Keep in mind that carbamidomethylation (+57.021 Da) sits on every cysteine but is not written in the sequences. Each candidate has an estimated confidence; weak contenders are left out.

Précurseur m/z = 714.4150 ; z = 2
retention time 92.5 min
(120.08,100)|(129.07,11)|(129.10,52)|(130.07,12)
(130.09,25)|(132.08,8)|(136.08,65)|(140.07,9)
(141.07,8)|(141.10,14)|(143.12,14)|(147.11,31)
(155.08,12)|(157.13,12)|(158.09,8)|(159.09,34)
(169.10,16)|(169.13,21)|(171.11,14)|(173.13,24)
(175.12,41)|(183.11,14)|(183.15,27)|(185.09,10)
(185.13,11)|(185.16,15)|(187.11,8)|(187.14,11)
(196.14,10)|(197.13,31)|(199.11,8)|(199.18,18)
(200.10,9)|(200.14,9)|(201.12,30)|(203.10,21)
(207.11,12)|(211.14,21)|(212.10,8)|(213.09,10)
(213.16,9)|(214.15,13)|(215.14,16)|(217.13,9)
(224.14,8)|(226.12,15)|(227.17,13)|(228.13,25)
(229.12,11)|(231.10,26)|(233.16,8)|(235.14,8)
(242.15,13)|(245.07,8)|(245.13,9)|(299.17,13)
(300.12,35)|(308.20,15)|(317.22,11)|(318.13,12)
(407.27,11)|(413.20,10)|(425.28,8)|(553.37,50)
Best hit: TESILMSLPPIVK (toss-up, 45%); or TESILMSLPPLVK (toss-up, 45%)
I/L variants: identical fragment masses.
Ion assignments, assuming the first:
y1-H2O: 129.10
y1-NH3: 130.09
y1: 147.11
a2: 203.10
b2-H2O: 213.09
b2: 231.10
b3-H2O: 300.12
b3: 318.13
b4-H2O: 413.20
y5: 553.37

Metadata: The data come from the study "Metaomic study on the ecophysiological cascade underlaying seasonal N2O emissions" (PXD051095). Sample details: organism: wastewater treatment plant microbial community; extract: total protein, tryptic peptides. Enzymatic digestion was performed using trypsin. MS instrument: Q Exactive Plus | fragmentation: HCD.